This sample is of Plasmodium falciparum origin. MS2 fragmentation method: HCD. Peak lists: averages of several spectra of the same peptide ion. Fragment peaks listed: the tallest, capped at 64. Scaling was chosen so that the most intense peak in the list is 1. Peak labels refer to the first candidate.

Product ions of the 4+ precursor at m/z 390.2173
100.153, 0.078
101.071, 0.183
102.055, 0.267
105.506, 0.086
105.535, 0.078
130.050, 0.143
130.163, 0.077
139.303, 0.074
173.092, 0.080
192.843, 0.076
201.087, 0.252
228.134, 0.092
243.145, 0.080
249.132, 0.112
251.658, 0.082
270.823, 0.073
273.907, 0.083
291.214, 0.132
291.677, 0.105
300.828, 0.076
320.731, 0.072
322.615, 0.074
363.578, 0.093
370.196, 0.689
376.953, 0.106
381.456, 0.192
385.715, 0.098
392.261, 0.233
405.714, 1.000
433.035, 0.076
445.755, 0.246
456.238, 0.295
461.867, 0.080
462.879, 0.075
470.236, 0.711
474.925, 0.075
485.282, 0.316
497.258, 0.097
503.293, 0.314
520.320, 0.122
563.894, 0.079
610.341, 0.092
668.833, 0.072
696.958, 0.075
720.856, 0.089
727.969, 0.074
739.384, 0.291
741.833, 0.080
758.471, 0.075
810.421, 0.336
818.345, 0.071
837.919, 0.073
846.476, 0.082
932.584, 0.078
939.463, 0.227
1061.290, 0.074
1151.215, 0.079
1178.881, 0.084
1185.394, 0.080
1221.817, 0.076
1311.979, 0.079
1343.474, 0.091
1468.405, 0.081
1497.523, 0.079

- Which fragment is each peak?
  291.214 -> y1 +K[iTRAQ4plex]; 392.261 -> y2 +T; 520.320 -> y3 +Q; 497.258 -> b3 +[iTRAQ4plex]-HQS; 249.132 -> b3^2+; 610.341 -> b4 +L; 739.384 -> b5 +E; 370.196 -> b5^2+; 810.421 -> b6 +A; 405.714 -> b6^2+; 939.463 -> b7 +E; 470.236 -> b7^2+; 503.293 -> y3-NH3; 251.658 -> y3-H2O^2+; 385.715 -> prec-H2O^4+; 173.092 -> EA-CO internal; 201.087 -> EA internal; 228.134 -> VQ internal; 101.071 -> imm Q; 102.055 -> imm E

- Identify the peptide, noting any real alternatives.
  [iTRAQ4plex]-HQSLEAEVQTK[iTRAQ4plex]
Probability correct: 99%
Not ruled out: nothing close

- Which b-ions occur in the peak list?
  b3, b4, b5, b6 and b7.